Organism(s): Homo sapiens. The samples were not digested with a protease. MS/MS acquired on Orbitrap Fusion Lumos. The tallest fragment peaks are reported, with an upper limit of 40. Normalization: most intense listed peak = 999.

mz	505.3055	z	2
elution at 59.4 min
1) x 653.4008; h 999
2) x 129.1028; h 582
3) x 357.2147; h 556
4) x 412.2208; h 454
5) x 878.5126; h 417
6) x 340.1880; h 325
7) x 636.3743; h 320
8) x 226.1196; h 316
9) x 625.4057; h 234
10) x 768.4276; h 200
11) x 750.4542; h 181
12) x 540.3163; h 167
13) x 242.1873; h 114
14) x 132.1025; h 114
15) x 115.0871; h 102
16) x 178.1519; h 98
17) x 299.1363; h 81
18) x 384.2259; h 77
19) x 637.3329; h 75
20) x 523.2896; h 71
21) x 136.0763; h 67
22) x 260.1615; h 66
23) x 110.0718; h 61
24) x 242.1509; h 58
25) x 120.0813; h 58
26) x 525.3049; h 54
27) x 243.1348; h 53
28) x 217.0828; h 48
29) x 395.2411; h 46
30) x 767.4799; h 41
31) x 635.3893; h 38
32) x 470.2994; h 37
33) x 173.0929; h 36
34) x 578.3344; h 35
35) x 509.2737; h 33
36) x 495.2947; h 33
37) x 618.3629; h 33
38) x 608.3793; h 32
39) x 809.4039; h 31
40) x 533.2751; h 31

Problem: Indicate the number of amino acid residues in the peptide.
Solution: 9 residues in total.

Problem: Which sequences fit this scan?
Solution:
1) KLPSNLPQL - 0.99

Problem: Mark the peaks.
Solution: y1+ 132.1025, y2+ 260.1615, y3+ 357.2147, y4+ 470.2994, y7+ 768.4276, b2+ 242.1873, b5+ 540.3163, b6+ 653.4008, b7+ 750.4542, b8+ 878.5126, y2-H2O+ 242.1509, y2-NH3+ 243.1348, y3-NH3+ 340.1880, b5-NH3+ 523.2896, b6-H2O+ 635.3893, b6-NH3+ 636.3743, a6+ 625.4057, internal PQ 226.1196, internal PSN 299.1363, internal LPSN 412.2208, internal PSNLP 509.2737, internal PSNLPQ 637.3329

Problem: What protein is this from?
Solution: Protein SDA1 homolog (SDAD1, Q9NVU7), residues 8 to 16.